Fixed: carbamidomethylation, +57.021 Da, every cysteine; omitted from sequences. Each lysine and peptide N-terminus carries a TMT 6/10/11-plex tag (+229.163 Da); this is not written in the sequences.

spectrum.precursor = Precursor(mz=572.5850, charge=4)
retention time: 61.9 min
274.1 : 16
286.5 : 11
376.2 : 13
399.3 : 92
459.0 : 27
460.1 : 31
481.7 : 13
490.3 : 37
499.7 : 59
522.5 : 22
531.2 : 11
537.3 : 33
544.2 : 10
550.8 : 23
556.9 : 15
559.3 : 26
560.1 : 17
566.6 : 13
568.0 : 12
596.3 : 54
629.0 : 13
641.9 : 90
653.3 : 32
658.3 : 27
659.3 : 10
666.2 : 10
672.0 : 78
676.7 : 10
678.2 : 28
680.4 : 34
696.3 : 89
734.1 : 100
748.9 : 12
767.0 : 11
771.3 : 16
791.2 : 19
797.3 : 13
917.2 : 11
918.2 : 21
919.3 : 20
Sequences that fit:
1. TKLDTLATGHLFQEVR (99%)
Monoisotopic mass: 2286.3102 Da | Explained intensity: 26% | Taxon: Mus musculus | Order not fixed by the main ion series: K2-D4, T5-A7, T8-G9, V15-R16
Interpreted peaks:
m/z 274.1: y2
m/z 459.0: b4^2
m/z 499.7: b10^3
m/z 531.2: y4
m/z 537.3: b11^3
m/z 544.2: y9^2
m/z 568.0: prec-H2O^4
m/z 629.0: b13^3
m/z 653.3: y15^3
m/z 678.2: y5
m/z 680.4: b9^2
m/z 748.9: b10^2
m/z 791.2: y6

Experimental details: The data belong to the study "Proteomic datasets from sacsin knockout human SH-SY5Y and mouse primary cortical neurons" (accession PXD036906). Origin (species): Mus musculus. For digestion, trypsin was used. Fragment ions were generated by CID. Low-resolution MS/MS; allow 0.5 m/z on fragment masses.